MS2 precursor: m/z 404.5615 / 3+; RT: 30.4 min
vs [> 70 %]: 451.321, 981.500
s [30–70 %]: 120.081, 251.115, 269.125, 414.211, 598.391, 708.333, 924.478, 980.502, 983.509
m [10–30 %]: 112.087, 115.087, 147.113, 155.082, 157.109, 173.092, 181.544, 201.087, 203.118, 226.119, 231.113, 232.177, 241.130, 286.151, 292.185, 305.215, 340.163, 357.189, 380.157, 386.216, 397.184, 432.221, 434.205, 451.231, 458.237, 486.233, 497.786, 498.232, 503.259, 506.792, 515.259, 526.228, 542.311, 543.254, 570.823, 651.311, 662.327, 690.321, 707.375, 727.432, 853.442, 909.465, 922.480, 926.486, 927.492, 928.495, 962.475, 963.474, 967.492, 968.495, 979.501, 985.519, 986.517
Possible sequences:
* AGAEREFK(tmtpro) (confidence 99%)
Modifications: a TMTpro tag on K8 | Explained intensity: 21% | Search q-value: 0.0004 | Protein: ADP/ATP translocase 2 (Slc25a5, P51881) | Organism: Mus musculus | Neutral mass: 1210.663 Da | Order not fixed by the main ion series: E4-R5
Ion assignments: [(112.087, "immonium R-17"), (120.081, "immonium F"), (305.215, "tag ion"), (451.321, "y1"), (497.786, "y5-18(2+)"), (506.792, "y5(2+)"), (542.311, "y6(2+)"), (570.823, "y7(2+)"), (598.391, "y2"), (727.432, "y3")]

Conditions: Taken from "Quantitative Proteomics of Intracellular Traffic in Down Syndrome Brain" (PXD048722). Sampled organism(s): Mus musculus. Recorded for this sample: strain: Ts65Dn x B6C3F1 offspring; material: cerebral cortex synaptic fraction; extract: Triton-insoluble synaptic fraction. The protease here was trypsin. For these measurements the instrument was Orbitrap Fusion.